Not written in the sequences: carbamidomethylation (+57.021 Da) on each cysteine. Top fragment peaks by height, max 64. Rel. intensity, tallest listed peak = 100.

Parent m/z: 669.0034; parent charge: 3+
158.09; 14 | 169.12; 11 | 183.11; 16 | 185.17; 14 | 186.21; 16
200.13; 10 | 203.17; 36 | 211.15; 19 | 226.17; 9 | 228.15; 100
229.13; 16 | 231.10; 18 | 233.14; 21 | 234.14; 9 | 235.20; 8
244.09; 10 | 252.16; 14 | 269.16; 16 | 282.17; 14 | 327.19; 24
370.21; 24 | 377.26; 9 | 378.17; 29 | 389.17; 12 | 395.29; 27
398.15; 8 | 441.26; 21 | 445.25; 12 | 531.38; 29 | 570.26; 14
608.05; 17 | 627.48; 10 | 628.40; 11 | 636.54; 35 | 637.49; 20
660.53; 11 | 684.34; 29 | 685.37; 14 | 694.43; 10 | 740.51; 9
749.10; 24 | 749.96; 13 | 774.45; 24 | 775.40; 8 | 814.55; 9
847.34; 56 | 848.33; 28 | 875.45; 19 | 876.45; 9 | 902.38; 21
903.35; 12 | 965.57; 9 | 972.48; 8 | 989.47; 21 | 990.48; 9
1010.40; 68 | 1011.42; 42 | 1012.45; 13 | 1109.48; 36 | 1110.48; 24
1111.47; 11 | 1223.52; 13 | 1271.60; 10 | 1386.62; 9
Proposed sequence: MVM[Oxidation]IQDGPQNTGADK[Label:13C(6)15N(2)]PLR[Label:13C(6)15N(4)]
Probability correct: 95%
Modifications: oxidation on M3, a heavy SILAC label on K15 and a heavy SILAC label on R18
Calculated mass: 2003.9887 Da
Error: -0.2 ppm
Matched intensity: 29%
Cleavages seen: 11 of 17
Precursor neutral mass: 2003.988 Da
Residues whose order the peaks leave open: M1-V2, I4-Q5, P8-Q9, G12-D14, P16-L17
Fragment ions:
158.09; 14 "?" | 169.12; 11 "?" | 183.11; 16 "?" | 185.17; 14 "y1" | 186.21; 16 "?"
200.13; 10 "?" | 203.17; 36 "a2" | 211.15; 19 "?" | 226.17; 9 "?" | 228.15; 100 "?"
229.13; 16 "?" | 231.10; 18 "b2" | 233.14; 21 "?" | 234.14; 9 "?" | 235.20; 8 "?"
244.09; 10 "?" | 252.16; 14 "?" | 269.16; 16 "?" | 282.17; 14 "?" | 327.19; 24 "?"
370.21; 24 "?" | 377.26; 9 "y3-H2O" | 378.17; 29 "b3" | 389.17; 12 "?" | 395.29; 27 "y3"
398.15; 8 "?" | 441.26; 21 "?" | 445.25; 12 "?" | 531.38; 29 "y4" | 570.26; 14 "?"
608.05; 17 "y11^2" | 627.48; 10 "y12-H2O^2" | 628.40; 11 "y5-H2O" | 636.54; 35 "y12^2" | 637.49; 20 "?"
660.53; 11 "?" | 684.34; 29 "?" | 685.37; 14 "?" | 694.43; 10 "?" | 740.51; 9 "?"
749.10; 24 "?" | 749.96; 13 "?" | 774.45; 24 "y7" | 775.40; 8 "y7 isotope" | 814.55; 9 "y15^2"
847.34; 56 "?" | 848.33; 28 "?" | 875.45; 19 "y8" | 876.45; 9 "y8 isotope" | 902.38; 21 "?"
903.35; 12 "?" | 965.57; 9 "?" | 972.48; 8 "y9-NH3" | 989.47; 21 "y9" | 990.48; 9 "y9 isotope"
1010.40; 68 "?" | 1011.42; 42 "?" | 1012.45; 13 "?" | 1109.48; 36 "?" | 1110.48; 24 "?"
1111.47; 11 "?" | 1223.52; 13 "?" | 1271.60; 10 "y12" | 1386.62; 9 "y13"

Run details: Sample: Homo sapiens. Acquisition was done on Orbitrap Fusion. Fragment masses are of low resolution, good to about 0.5 m/z.